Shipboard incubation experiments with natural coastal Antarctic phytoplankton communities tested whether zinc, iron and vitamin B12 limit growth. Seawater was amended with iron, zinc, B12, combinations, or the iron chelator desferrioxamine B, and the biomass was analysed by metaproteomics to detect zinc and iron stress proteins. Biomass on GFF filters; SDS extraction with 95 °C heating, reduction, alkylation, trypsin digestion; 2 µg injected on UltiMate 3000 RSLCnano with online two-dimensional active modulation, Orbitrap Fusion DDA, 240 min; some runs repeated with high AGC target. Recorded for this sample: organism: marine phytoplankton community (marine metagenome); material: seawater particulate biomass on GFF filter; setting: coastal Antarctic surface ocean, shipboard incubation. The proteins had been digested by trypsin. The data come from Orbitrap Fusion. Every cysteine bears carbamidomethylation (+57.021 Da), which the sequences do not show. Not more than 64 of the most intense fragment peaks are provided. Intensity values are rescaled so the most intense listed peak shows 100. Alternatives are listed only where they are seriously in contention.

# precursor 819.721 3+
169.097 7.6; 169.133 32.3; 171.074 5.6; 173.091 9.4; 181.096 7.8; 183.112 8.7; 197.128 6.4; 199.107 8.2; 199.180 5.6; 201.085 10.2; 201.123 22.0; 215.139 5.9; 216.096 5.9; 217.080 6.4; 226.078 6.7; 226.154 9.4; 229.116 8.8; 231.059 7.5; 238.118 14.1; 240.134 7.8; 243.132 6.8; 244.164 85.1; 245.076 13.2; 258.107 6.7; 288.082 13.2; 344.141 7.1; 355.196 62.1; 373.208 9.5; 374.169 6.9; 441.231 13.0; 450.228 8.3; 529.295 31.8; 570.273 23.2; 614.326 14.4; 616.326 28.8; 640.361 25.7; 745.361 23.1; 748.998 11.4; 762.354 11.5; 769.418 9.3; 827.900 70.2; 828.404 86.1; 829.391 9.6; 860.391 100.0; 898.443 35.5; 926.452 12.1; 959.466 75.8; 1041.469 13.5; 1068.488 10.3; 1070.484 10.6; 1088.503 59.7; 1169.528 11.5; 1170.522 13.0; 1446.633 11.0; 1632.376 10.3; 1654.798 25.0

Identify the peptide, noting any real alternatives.
AEKPTIEEIDDGAEVDESGVEPK, probability 99%

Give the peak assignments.
- y2, 244.164
- y3, 373.208
- y5, 529.295
- y6, 616.326
- y7, 745.361
- y8, 860.391
- y9, 959.466
- y10, 1088.503
- y14, 1446.633
- b2, 201.085
- b6, 640.361
- b7, 769.418
- b8, 898.443
- y2-H2O, 226.154
- y3-H2O, 355.196
- y10-H2O, 1070.484
- a2, 173.091
- internal PT-H2O, 181.096
- internal TI-H2O, 197.128
- internal PT, 199.107
- internal ID-CO, 201.123
- internal TI, 215.139
- internal ES, 217.080
- internal ID, 229.116
- internal DD, 231.059
- internal IE, 243.132
- internal DE, 245.076
- internal GAE, 258.107
- internal DDG, 288.082
- internal IDD, 344.141
- internal PTIE, 441.231
- internal PTIEE, 570.273

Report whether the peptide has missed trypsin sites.
None.